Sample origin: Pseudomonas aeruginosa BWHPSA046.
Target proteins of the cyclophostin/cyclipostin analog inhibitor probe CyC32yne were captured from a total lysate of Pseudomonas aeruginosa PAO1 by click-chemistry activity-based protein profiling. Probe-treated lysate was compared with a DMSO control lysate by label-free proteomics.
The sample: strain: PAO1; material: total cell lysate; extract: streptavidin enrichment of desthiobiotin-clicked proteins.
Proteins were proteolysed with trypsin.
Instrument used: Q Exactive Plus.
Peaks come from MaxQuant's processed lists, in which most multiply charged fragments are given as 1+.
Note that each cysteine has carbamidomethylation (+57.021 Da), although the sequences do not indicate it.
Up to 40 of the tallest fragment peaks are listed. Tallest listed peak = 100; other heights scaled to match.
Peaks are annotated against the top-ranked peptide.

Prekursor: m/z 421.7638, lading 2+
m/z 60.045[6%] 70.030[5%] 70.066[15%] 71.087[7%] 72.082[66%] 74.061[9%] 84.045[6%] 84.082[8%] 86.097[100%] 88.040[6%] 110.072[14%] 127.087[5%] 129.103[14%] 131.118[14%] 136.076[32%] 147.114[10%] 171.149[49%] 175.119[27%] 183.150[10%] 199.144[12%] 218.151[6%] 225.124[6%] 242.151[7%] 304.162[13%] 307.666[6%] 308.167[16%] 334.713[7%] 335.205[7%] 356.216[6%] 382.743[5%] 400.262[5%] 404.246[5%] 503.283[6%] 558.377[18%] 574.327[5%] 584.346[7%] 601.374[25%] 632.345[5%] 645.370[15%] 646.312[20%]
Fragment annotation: none made
Call: no reliable match
Precursor neutral mass: 841.513 Da